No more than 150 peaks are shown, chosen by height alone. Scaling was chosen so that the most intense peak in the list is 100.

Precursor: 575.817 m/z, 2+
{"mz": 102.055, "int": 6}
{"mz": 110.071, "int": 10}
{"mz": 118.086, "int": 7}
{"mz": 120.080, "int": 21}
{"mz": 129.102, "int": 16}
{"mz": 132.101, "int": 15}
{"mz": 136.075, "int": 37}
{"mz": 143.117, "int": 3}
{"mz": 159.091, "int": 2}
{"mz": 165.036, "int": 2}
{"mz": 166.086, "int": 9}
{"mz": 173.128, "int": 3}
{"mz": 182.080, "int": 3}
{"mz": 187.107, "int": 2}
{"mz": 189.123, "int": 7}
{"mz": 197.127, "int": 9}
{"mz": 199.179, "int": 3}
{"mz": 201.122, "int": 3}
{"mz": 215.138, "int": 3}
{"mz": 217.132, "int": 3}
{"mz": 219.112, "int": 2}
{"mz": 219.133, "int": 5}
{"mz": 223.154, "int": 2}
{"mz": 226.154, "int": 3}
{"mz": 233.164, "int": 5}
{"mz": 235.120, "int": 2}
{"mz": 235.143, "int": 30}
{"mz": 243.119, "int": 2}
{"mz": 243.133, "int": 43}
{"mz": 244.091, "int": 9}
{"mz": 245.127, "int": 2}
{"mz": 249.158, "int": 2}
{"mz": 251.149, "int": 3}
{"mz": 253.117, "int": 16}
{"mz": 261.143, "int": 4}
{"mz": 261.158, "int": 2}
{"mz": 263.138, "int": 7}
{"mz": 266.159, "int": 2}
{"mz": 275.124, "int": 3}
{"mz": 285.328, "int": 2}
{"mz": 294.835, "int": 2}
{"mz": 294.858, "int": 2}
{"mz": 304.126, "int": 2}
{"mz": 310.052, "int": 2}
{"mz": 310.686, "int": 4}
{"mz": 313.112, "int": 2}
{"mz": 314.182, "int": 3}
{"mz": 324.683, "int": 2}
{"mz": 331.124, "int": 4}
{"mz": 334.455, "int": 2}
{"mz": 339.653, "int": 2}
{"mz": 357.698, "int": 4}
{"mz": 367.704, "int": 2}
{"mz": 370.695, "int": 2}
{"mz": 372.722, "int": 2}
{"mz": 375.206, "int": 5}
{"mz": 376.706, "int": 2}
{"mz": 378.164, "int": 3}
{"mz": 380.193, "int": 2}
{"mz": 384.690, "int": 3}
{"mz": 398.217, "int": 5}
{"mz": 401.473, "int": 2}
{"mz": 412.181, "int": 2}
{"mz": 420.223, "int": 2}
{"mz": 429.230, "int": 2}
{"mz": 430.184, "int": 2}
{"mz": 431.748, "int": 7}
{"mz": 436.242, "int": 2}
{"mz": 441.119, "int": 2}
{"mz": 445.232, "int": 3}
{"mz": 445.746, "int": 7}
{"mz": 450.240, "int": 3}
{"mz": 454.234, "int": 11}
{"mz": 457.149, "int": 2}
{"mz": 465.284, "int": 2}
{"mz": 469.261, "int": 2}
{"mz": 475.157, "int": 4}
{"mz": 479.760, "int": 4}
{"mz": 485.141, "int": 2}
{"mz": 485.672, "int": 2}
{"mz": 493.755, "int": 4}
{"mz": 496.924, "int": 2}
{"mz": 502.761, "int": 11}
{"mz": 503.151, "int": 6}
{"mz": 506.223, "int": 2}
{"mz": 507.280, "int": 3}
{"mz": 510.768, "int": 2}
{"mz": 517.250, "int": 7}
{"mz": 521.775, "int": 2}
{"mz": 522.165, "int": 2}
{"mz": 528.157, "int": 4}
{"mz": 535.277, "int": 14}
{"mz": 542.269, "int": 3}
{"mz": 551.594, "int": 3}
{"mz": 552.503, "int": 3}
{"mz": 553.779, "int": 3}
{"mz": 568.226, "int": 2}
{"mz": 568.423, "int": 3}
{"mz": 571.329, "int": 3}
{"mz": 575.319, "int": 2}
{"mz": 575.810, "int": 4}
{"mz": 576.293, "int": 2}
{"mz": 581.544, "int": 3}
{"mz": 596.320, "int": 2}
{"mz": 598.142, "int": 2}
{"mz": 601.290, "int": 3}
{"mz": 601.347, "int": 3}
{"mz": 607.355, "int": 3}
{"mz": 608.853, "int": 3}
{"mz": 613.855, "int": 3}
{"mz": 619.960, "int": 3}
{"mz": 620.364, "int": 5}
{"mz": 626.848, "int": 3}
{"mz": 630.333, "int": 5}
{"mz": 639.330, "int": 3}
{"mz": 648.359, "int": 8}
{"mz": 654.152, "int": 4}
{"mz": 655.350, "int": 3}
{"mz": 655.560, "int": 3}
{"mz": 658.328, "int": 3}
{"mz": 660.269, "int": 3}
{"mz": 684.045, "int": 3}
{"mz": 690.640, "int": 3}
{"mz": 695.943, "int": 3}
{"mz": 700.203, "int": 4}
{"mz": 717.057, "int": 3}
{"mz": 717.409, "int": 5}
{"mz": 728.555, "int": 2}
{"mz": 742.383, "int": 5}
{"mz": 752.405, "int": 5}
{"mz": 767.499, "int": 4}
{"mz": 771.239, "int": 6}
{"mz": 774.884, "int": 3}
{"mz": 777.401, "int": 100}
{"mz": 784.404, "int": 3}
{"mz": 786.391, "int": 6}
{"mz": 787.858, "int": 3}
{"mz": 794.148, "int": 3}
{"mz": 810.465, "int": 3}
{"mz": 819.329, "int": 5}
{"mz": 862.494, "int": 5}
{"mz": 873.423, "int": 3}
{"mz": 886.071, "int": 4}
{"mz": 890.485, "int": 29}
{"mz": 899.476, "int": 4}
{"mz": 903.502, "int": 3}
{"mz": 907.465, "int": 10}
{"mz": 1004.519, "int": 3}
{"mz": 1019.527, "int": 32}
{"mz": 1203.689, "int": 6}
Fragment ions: 132.101 (y1), 261.143 (y2), 261.158 (b2), 398.217 (b3), 535.277 (b4), 648.359 (b5), 324.683 (b5²⁺), 777.401 (b6), 890.485 (b7), 445.746 (b7²⁺), 1019.527 (b8), 243.133 (y2-H2O), 233.164 (a2), 507.280 (a4), 620.364 (a5), 862.494 (a7), 575.810 (parent²⁺), 380.193 (int(HLE)), 517.250 (int(HHLE)), 102.055 (imm(E)), 110.071 (imm(H)), 120.080 (imm(F))
Proposed peptides:
1) FLHHLEIEL, 99%
Modifications: none
Chemical formula: C55H83N13O14
Explained intensity: 39%
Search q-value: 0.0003
Source protein: Integrin alpha-11 (ITGA11, Q9UKX5)

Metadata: Recorded for this sample: organism: Homo sapiens infected with Mycobacterium bovis BCG; strain: THP-1; material: macrophage-like cells (PMA-differentiated); treatment: infection with BCG-GFP; extract: HLA class I-bound peptides (W6/32 immunoprecipitation); fraction: pooled odd HPLC fractions. The spectra come from peptides that were not subjected to protease digestion. The experiment used Orbitrap Fusion Lumos as its mass spectrometer.